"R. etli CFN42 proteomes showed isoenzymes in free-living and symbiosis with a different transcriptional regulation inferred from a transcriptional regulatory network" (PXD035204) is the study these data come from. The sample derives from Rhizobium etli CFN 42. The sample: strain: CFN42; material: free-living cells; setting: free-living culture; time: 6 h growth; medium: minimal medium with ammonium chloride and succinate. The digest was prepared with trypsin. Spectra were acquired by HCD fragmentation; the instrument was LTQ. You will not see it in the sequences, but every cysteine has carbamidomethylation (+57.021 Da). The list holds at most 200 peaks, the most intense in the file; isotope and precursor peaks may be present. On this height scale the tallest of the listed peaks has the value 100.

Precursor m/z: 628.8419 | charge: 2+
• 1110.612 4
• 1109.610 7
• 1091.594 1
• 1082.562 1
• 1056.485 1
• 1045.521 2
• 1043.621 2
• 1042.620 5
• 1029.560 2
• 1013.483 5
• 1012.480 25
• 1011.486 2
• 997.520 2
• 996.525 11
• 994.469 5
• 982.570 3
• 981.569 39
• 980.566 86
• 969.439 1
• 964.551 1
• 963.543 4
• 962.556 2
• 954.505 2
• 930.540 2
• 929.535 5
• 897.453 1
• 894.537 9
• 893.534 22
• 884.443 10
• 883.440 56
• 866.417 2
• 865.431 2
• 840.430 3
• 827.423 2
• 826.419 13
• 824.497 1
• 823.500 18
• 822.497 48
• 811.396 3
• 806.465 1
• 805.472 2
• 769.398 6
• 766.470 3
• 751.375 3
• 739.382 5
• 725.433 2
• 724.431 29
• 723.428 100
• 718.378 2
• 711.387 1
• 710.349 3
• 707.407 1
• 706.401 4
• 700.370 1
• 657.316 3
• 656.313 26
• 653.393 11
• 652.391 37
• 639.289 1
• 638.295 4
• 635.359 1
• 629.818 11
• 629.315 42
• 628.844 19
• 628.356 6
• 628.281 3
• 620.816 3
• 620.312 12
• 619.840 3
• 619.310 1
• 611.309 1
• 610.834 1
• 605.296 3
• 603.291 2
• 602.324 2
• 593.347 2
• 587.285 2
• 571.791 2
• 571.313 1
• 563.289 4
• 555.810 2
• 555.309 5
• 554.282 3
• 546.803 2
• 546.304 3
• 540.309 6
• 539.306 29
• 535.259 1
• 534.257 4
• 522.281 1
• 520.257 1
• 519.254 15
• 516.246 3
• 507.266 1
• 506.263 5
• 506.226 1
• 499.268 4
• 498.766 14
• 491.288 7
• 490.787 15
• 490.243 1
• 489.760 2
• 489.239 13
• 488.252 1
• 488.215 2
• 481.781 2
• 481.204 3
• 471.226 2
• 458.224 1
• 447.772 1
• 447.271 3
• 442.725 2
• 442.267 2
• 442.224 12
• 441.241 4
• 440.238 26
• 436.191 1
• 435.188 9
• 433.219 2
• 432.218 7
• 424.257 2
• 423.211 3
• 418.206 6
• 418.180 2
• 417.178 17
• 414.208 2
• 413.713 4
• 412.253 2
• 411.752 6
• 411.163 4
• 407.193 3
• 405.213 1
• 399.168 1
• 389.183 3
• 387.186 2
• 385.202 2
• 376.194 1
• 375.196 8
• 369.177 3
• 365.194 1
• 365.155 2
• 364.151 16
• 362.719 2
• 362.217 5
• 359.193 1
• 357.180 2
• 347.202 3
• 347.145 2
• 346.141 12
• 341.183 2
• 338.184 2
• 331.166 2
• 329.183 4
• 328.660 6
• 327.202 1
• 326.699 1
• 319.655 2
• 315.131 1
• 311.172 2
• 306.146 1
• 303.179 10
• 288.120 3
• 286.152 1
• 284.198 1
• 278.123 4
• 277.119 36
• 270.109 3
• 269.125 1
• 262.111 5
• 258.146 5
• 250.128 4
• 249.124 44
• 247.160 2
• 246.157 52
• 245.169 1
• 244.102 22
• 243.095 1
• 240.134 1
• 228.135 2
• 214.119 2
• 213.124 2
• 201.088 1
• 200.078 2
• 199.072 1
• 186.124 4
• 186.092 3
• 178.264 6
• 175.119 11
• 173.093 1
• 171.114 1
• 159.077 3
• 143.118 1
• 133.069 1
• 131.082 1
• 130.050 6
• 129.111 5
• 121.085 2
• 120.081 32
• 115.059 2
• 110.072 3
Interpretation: FESAVALVHQR (0.99)
Modified residues: none | Formula: C56H89N17O16 | Theoretical neutral mass: 1255.6673 Da | Error: +1.5 ppm | Share of listed intensity explained: 59% | Cleavages seen: 10 of 10 | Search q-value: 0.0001 | Protein match: Glutamate synthase [NADPH] large chain (gltB, Q2K4B4) | Measured neutral mass: 1255.669 Da | Order taken from the database: none
Labelled peaks:
y6: 723.43
y9: 980.57
y7: 822.50
a2: 249.12
y9 13C: 981.57
y5: 652.39
b2: 277.12
immonium F: 120.08
y6 13C: 724.43
y4: 539.31
y3: 440.24
y8: 893.53
prec²⁺: 628.84
y7 13C: 823.50
b4-H2O: 417.18
b3: 364.15
y9²⁺: 490.79
b3-H2O: 346.14
y5 13C: 653.39
y1: 175.12
y2: 303.18
b4: 435.19
y8 13C: 894.54
y9²⁺ 13C: 491.29
y10: 1109.61
y4 13C: 540.31
y7²⁺: 411.75
int SAV: 258.15
y10²⁺: 555.31
a5: 506.26
y6²⁺: 362.22
b2 13C: 278.12
y6-NH3: 706.40
y3 13C: 441.24
y9-NH3: 963.54
int SAVA: 329.18
a2 13C: 250.13
y10 13C: 1110.61
b5: 534.26
immonium H: 110.07
int ESA: 288.12
y9 13C2: 982.57
y8²⁺: 447.27
prec-H2O²⁺: 619.84
y3-NH3: 423.21
a4: 407.19
int ESA-H2O: 270.11
b6: 605.30
y10-H2O²⁺: 546.30
b5-H2O: 516.25
int SA: 159.08
b4-H2O 13C: 418.18
int ESAV: 387.19
y10²⁺ 13C: 555.81
b7: 718.38
b9: 954.51
y6²⁺ 13C: 362.72
b3 13C: 365.16
y7-NH3: 805.47
y6 13C2: 725.43
b3-H2O 13C: 347.15
y9-H2O: 962.56
immonium F 13C: 121.09
y7²⁺ 13C: 412.25
y9-H2O²⁺: 481.78
b6-H2O: 587.29
y10-H2O²⁺ 13C: 546.80
b4 13C: 436.19
y4-NH3: 522.28
y9-NH3 13C: 964.55
int SAV-H2O: 240.13
int VHQ: 365.19
y5-NH3: 635.36
int SA-CO: 131.08
int AV: 171.11
b7-H2O: 700.37
y10-H2O: 1091.59
b10: 1082.56
a5 13C: 507.27
b5 13C: 535.26
y2-NH3: 286.15
y5²⁺: 326.70
int AV-CO: 143.12
y6-NH3 13C: 707.41
y8²⁺ 13C: 447.77
int VAL: 284.20
y7 13C2: 824.50